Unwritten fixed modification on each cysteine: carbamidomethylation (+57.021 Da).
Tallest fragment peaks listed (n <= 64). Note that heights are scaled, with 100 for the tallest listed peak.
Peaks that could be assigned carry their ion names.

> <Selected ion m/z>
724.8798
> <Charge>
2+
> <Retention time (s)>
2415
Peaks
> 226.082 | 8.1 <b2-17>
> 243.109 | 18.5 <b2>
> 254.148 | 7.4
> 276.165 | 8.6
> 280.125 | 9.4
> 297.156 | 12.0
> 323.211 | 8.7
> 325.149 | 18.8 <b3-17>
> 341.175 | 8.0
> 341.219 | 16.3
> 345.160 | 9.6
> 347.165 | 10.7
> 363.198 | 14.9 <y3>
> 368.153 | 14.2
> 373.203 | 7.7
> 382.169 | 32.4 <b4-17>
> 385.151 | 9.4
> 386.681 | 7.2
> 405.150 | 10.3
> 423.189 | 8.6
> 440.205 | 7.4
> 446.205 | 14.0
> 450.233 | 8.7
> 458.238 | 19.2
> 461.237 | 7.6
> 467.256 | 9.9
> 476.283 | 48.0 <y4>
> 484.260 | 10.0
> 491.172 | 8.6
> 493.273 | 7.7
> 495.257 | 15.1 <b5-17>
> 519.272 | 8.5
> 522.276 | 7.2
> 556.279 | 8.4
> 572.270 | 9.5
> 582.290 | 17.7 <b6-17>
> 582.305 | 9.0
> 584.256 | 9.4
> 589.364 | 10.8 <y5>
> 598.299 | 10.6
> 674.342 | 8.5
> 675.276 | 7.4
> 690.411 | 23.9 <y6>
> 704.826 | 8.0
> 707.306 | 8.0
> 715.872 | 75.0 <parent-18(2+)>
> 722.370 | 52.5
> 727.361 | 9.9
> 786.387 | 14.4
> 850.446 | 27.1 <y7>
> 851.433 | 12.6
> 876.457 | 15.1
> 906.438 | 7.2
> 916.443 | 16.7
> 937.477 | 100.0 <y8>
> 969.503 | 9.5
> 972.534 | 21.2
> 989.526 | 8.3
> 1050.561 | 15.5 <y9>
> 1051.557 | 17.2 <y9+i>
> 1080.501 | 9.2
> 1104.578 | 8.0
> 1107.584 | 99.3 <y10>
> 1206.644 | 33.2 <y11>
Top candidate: QNVGLSCTILTSR - 99%
PTMs: only the fixed ones | Elemental formula: C59H105N19O21S | Calculated mass: 1447.7453 Da | Error: -0.2 ppm | Matched intensity: 53% | Bond coverage: 9 of 12 | Protein: Carbon catabolite repressor protein 4 homolog 1 (CCR4-1, Q8W0Z9) | Position in protein: 200-212

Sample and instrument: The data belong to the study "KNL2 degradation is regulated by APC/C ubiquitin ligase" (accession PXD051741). Origin (species): Arabidopsis thaliana. Conditions of this sample: extract: IgG bead affinity purification, in-gel tryptic digest. Protease for the digest: trypsin. Instrument used: maXis.